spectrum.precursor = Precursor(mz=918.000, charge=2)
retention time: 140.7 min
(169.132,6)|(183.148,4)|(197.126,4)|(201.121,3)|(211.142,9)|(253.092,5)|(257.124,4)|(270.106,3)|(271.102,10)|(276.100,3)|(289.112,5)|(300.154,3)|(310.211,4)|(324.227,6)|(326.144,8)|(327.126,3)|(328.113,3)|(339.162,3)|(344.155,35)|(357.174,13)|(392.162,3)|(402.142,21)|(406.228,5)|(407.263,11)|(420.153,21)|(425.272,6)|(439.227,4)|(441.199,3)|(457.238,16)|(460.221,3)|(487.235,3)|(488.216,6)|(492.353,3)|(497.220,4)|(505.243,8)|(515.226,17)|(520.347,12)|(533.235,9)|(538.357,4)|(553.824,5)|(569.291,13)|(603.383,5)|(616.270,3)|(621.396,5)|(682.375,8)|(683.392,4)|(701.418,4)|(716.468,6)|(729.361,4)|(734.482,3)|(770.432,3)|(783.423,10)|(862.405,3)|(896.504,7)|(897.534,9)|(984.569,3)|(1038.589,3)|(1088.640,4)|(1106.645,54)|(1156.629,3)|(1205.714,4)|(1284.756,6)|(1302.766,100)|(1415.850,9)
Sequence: SGSGMLPVPLLTIYSATK (confidence 0.99)
PTMs: none
Monoisotopic mass: 1833.9910 Da
Explained intensity: 70%
Bonds covered: 10 of 17
Taxon: Homo sapiens
Measured neutral mass: 1833.985 Da
Order not shown by the fragments: S1-G4, P9-L10, S15-K18
Peak labels:
  169.132 int. PV-CO
  183.148 int. LP-CO
  197.126 int. PV
  211.142 int. LP
  271.102 b4-H2O
  276.100 int. SGM
  289.112 b4
  310.211 int. LPV
  324.227 int. PLL
  392.162 a5
  402.142 b5-H2O
  406.228 y4
  407.263 int. LPVP
  420.153 b5
  425.272 int. PLLT
  505.243 a6
  515.226 b6-H2O
  520.347 int. PVPLL
  533.235 b6
  538.357 int. PLLTI
  553.824 y10++
  569.291 y5
  621.396 int. PVPLLT
  682.375 y6
  701.418 int. PLLTIY
  729.361 b8
  783.423 y7
  896.504 y8
  1088.640 y10-H2O
  1106.645 y10
  1205.714 y11
  1284.756 y12-H2O
  1302.766 y12
  1415.850 y13

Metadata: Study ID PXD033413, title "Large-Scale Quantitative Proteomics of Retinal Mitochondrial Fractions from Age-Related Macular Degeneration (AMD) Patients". The sample was taken from Homo sapiens. Experimental condition: material: retinal pigment epithelium, organelle-enriched fraction; clinical group: early AMD (Minnesota Grading System stage 2). Proteolysis was carried out with trypsin. Acquired on Orbitrap Fusion Lumos.